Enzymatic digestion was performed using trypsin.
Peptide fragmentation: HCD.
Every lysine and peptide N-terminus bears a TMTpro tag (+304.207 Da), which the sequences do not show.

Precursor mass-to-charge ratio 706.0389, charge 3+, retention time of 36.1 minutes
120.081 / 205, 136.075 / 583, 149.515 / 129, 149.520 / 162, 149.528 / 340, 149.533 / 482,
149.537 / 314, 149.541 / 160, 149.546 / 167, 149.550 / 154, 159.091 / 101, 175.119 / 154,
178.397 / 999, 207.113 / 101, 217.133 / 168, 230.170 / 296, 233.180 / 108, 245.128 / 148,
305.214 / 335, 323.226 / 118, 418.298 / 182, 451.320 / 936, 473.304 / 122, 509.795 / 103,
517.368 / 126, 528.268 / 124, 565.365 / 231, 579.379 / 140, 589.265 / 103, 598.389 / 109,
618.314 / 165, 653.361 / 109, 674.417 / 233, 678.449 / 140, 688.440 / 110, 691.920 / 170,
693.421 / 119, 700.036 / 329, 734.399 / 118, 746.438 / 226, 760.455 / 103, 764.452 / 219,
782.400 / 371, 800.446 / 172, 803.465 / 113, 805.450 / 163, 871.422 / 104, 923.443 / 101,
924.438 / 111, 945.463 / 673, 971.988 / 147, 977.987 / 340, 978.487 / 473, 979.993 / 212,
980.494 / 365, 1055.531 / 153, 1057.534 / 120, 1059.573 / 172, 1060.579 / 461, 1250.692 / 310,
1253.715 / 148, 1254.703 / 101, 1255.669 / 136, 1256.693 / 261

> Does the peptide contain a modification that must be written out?
Nope.

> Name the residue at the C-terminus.
Lysine, written K.

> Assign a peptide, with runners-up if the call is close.
NFSEYPFYAQNK (99%)

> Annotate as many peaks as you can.
* 451.320 = y1
* 565.365 = y2
* 693.421 = y3
* 764.452 = y4
* 653.361 = b3
* 782.400 = b4
* 945.463 = b5
* 700.036 = prec-H2O+++
* 120.081 = immonium F
* 136.075 = immonium Y
* 305.214 = intact tag

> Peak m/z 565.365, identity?
The signal at m/z 565.365 is annotated y2: the last 2 residues (NK), charge 1+.

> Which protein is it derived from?
Probable DNA-binding protein SNT1 (SNT1, P25357), residues 493 to 504.

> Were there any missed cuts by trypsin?
There are none.

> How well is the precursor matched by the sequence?
From the calculated m/z, 706.0380, an error of +1.2 ppm follows.